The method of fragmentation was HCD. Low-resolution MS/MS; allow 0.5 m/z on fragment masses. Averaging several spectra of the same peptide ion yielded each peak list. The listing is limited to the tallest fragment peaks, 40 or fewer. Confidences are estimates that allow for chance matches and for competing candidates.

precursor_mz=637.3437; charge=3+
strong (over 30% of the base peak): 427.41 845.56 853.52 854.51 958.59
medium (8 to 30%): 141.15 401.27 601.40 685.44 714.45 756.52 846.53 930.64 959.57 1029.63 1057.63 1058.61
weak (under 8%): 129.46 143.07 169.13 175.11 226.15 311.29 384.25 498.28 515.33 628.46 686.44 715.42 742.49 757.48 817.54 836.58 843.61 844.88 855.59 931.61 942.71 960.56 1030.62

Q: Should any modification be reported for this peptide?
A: No.

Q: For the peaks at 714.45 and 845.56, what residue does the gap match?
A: The residue mass of methionine (M) is 131.04, which matches the gap of 131.11.

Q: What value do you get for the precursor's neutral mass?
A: Neutral mass = 3 × (m/z − 1.00728) = 1909.009 Da.

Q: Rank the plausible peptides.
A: DLRTDLMLVPAGLNPER
Probability: 0.99

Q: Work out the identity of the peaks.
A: 175.11 = y1 | 384.25 = y3-NH3 | 401.27 = y3 | 427.41 = y8^2 | 498.28 = y4-NH3 | 515.33 = y4 | 601.40 = b5 | 628.46 = y5 | 685.44 = y6 | 714.45 = b6 | 715.42 = b6 isotope | 756.52 = y7 | 757.48 = y7 isotope | 817.54 = a7 | 836.58 = y8-NH3 | 845.56 = b7 | 846.53 = b7 isotope | 853.52 = y8 | 854.51 = y8 isotope | 958.59 = b8 | 959.57 = b8 isotope | 1029.63 = a9 | 1057.63 = b9 | 1058.61 = b9 isotope

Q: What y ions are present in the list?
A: y1, y3, y4, y5, y6, y7 and y8.

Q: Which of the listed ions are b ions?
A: b5, b6, b7, b8 and b9.

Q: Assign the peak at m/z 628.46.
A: m/z 628.46 is due to y5, that is, the last 5 residues (LNPER), charge 1+.